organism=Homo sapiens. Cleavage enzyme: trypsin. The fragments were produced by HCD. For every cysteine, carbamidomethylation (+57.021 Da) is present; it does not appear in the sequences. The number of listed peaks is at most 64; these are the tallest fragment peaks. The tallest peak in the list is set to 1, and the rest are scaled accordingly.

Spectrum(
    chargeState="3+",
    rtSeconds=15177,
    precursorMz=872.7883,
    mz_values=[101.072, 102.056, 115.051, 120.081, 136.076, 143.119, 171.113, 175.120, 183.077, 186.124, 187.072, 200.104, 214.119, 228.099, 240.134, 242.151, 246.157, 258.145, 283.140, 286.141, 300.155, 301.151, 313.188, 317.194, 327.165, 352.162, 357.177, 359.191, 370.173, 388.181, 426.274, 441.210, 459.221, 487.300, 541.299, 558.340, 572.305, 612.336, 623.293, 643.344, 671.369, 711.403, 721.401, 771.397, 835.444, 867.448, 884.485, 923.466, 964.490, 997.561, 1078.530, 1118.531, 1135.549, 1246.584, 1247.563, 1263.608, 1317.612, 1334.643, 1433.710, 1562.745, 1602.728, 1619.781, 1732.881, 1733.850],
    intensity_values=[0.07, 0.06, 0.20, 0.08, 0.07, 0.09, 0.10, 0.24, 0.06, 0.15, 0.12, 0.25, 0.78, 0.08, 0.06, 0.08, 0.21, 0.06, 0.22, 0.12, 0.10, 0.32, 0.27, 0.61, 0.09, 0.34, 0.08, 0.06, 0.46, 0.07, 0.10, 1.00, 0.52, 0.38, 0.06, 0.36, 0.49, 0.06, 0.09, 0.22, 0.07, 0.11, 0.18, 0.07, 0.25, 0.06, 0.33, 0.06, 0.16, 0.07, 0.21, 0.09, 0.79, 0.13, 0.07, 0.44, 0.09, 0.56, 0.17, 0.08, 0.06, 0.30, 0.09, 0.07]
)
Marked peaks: y1 +R at 175.120 | y2 +A at 246.157 | y3 +A at 317.194 | y5 +GI at 487.300 | y6 +A at 558.340 | y7 +Y at 721.401 | y8 +N at 835.444 | y9 +E at 964.490 | y10 +N at 1078.530 | y11 +G at 1135.549 | y12 +Q at 1263.608 | y13 +A at 1334.643 | y14 +V at 1433.710 | y15 +E at 1562.745 | y16 +G at 1619.781 | y17 +L at 1732.881 | b1 +[Carbamyl]-A at 115.051 | b2 +V at 214.119 | b3 +S at 301.151 | b4 +S at 388.181 | b5 +A at 459.221 | b6 +I at 572.305 | b7 +A at 643.344 | b8 +Q at 771.397 | b9 +L at 884.485 | b10 +L at 997.561 | y11-NH3 at 1118.531 | y12-NH3 at 1246.584 | y13-NH3 at 1317.612 | b3-H2O at 283.140 | b4-H2O at 370.173 | b5-H2O at 441.210 | b9-NH3 at 867.448 | a2 at 186.124 | int LG-CO at 143.119 | int LG at 171.113 | int GE at 187.072 | int AQ at 200.104 | int QL at 242.151 | int GEV at 286.141 | int LGE at 300.155 | int IAQ at 313.188 | int GEVA at 357.177 | int SSAI at 359.191 | int IAQL at 426.274 | immonium Q at 101.072 | immonium E at 102.056 | immonium Y at 136.076
Best candidate: [Carbamyl]-AVSSAIAQLLGEVAQGNENYAGIAAR, probability 0.99
Molecular formula: C111H182N34O39; Theoretical neutral mass: 2615.3303 Da; Bonds covered: 24 of 25; Protein match: Talin-1 (TLN1, Q9Y490); Protein positions: 1097-1122; Precursor neutral mass: 2615.343 Da